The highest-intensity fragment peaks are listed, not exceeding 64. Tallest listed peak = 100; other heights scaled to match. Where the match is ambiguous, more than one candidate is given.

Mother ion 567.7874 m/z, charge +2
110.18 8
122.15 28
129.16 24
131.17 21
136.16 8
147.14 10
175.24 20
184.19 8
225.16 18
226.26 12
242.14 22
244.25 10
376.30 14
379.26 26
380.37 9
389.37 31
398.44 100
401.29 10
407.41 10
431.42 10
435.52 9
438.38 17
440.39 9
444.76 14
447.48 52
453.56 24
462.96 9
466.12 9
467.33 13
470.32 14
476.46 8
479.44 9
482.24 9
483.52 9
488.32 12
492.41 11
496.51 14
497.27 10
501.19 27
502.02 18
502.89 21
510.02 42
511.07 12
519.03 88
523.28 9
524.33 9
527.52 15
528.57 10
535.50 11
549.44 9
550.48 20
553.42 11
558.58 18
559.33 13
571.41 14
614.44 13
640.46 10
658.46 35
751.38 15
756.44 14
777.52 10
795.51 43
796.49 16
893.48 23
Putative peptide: LQHSTS[Phospho]ILR [45%] or LQHST[Phospho]SILR [45%] or LQHS[Phospho]TSILR [5%]
From protein: IQ motif and SEC7 domain-containing protein 1 (IQSEC1, Q6DN90) | Taxon: Homo sapiens | Observed mass: 1133.560 Da
Peak identities (best match): 175.24 y1 | 401.29 y3 | 756.44 y6 | 893.48 y7 | 447.48 y7(2+) | 242.14 b2 | 379.26 b3 | 466.12 b4 | 470.32 y4-98 | 571.41 y5-98 | 658.46 y6-98 | 795.51 y7-98 | 398.44 y7-98(2+) | 225.16 b2-17 | 519.03 precursor-98(2+) | 110.18 Imm-H | 380.37 b3 isotope | 796.49 y7-98 isotope

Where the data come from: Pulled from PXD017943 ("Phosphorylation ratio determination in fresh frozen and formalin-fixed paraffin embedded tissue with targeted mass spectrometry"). Sample organism: Homo sapiens. The sample: material: formalin-fixed paraffin-embedded brain tissue; clinical group: normal brain. Data were collected on Orbitrap Fusion Lumos. Low-resolution MS/MS; allow 0.5 m/z on fragment masses.